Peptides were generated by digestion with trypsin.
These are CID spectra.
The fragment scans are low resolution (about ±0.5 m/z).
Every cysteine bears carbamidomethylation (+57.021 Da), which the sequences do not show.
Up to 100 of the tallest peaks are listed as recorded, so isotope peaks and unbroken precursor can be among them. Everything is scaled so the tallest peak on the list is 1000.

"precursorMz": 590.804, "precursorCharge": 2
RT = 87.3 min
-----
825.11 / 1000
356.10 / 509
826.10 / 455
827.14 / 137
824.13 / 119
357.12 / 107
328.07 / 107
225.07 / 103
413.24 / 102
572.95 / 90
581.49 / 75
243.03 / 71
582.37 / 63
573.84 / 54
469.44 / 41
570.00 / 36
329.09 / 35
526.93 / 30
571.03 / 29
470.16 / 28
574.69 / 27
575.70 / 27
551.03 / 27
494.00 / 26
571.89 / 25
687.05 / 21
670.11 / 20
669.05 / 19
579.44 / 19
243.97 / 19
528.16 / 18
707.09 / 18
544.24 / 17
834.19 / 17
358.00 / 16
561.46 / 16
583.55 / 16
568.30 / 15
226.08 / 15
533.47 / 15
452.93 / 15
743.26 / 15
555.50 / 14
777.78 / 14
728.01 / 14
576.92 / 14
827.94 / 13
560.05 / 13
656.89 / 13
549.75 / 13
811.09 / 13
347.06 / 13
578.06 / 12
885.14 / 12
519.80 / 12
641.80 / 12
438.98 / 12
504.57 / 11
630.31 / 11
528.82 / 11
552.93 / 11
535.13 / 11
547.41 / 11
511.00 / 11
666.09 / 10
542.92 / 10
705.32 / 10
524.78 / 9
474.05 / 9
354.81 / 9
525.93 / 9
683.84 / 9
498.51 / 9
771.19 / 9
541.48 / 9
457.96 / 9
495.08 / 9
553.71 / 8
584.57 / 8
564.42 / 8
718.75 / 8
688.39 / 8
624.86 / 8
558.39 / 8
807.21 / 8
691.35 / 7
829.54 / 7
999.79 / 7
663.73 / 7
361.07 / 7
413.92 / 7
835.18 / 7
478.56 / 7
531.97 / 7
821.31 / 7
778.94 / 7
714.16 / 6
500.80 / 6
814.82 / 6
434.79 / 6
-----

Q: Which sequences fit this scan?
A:
1. [Acetyl]-SLIPSFFDGR, secure, 98%

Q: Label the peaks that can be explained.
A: 494.00 = y4, 825.11 = y7, 413.24 = y7^2+, 243.03 = b2, 356.10 = b3, 687.05 = b6, 225.07 = b2-H2O, 328.07 = a3, 357.12 = b3 13C, 495.08 = y4 13C, 826.10 = y7 13C

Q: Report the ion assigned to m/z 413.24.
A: What appears at m/z 413.24 is y7^2+, namely the last 7 residues (PSFFDGR), charge 2+.

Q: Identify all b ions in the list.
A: b2, b3 and b6.

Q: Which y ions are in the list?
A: y4 and y7.